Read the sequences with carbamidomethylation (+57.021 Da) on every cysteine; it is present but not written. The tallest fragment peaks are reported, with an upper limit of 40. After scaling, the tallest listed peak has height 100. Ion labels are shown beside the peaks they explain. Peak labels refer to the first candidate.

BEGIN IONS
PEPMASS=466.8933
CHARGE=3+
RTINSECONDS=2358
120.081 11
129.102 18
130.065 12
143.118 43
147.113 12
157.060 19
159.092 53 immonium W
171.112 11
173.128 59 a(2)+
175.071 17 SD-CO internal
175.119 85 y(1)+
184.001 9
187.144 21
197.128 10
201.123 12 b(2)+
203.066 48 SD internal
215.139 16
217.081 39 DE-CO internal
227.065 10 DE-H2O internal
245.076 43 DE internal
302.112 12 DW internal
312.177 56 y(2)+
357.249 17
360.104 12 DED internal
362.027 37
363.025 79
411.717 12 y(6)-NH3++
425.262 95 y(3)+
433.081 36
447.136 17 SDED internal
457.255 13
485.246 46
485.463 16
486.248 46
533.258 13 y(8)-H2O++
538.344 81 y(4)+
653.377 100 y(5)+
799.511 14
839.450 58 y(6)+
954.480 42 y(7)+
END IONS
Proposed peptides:
* ISDEDWDIIHR (prob. 99%)
PTMs: none; Elemental formula: C61H91N17O21; Mass error: +0.4 ppm; Explained intensity: 64%; Order taken from the database: I1-S2, D3-E4

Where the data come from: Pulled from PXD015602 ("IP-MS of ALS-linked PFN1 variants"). Sample origin: Homo sapiens. Sample conditions: extract: immunoprecipitation of PFN1. Peptides were generated by digestion with trypsin. The instrument was Q Exactive, and the fragmentation method was HCD.